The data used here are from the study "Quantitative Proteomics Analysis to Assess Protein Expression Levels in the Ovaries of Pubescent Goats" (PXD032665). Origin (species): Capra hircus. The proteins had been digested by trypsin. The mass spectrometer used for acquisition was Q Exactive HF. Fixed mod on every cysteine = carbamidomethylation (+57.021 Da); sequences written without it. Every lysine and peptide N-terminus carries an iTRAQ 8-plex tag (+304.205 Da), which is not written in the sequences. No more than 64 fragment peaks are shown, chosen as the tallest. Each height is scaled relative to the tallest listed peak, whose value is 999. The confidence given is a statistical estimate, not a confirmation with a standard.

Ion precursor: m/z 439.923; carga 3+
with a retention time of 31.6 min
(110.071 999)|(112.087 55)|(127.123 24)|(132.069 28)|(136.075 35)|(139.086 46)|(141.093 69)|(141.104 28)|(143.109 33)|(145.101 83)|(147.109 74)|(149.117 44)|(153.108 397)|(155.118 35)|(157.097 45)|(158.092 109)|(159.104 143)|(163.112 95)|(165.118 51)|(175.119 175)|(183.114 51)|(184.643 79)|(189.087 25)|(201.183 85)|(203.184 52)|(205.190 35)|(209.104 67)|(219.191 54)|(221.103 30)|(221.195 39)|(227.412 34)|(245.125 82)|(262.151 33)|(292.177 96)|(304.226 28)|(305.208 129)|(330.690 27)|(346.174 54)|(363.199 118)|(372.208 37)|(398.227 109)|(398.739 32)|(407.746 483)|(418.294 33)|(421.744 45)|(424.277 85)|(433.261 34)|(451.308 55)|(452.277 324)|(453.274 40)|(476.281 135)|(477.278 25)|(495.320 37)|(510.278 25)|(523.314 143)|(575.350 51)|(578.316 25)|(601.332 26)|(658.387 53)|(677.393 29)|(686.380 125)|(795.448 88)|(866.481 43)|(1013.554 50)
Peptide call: FAHT[Dehydrated]VITSR [high, 90%]
Monoisotopic mass: 1316.7508 Da | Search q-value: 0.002
Matched peaks: [(110.071, "H immonium"), (452.277, "b1"), (175.119, "y1"), (523.314, "b2"), (476.281, "y4"), (363.199, "y3"), (398.227, "y7^2"), (158.092, "y1-NH3"), (795.448, "y7"), (245.125, "y2-NH3"), (209.104, "internal AH"), (112.087, "R-NH3 immonium"), (346.174, "y3-NH3"), (658.387, "y6"), (575.350, "y5"), (183.114, "internal T[Dehydrated]V"), (421.744, "b5^2"), (866.481, "y8"), (495.320, "a2"), (372.208, "b4^2"), (155.118, "internal T[Dehydrated]V-CO"), (262.151, "y2"), (221.103, "internal HT[Dehydrated]"), (330.690, "b3^2"), (189.087, "internal TS")]